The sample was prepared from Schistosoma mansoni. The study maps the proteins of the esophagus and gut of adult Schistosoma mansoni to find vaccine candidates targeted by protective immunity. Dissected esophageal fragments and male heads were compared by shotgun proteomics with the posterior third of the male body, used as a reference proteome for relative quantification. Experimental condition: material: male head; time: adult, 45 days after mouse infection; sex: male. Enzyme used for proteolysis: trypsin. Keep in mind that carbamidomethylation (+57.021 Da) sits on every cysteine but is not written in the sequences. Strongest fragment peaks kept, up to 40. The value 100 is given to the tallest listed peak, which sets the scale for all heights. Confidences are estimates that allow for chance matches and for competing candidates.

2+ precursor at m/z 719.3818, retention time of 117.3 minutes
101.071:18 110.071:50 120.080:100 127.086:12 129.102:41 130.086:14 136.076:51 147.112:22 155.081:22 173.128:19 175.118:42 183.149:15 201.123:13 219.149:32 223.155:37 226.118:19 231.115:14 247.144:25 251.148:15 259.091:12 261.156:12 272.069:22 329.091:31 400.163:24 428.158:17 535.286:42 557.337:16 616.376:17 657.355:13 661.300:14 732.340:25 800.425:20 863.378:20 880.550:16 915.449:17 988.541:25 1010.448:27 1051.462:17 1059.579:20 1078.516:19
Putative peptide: HIFVEYAGFLNK
Assignment confidence: very likely, 90%
Not ruled out: none in contention
Chemical formula: C70H100N16O17; Mass error: +2.6 ppm; Matched intensity: 35%; Bonds covered: 3 of 11; Source protein: Small ribosomal subunit protein uS5 (G4VH46); Species: Schistosoma mansoni; Neutral mass: 1436.749 Da; Order not fixed by the main ion series: H1-I2, F3-L10
Ion assignments: 110.071 immonium H | 120.080 immonium F | 129.102 y_1-H2O | 130.086 y_1-NH3 | 136.076 immonium Y | 147.112 y_1 | 223.155 a_2 | 251.148 b_2 | 261.156 y_2